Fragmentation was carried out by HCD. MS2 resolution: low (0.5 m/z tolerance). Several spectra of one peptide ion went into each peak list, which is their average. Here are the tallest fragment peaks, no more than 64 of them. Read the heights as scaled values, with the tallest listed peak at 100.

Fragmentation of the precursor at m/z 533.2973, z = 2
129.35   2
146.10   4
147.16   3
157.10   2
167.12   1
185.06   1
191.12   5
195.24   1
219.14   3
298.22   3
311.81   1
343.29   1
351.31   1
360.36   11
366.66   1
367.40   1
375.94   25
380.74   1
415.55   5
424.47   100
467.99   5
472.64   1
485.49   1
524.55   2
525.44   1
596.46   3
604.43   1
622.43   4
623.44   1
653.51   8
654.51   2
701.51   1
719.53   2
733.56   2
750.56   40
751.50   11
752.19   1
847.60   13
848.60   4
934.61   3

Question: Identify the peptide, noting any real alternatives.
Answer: MSPPGPRPVK
Conf.: very high
Could also be: none close

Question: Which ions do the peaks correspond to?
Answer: 147.16 y(1) | 191.12 a(2) | 219.14 b(2) | 298.22 b(3)-H2O | 343.29 y(3) | 375.94 y(7)++ | 424.47 y(8)++ | 467.99 y(9)++ | 524.55 p-H2O++ | 596.46 y(5) | 653.51 y(6) | 654.51 y(6) M+1 | 750.56 y(7) | 751.50 y(7) M+1 | 847.60 y(8) | 848.60 y(8) M+1 | 934.61 y(9)

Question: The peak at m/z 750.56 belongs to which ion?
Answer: What appears at m/z 750.56 is y(7), namely the last 7 residues (PGPRPVK), charge 1+.

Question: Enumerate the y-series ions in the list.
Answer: y1, y3, y5, y6, y7, y8 and y9.

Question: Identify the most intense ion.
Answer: That peak, m/z 424.47, is y(8)++: the last 8 residues (PPGPRPVK), charge 2+.

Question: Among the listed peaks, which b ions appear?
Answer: b2.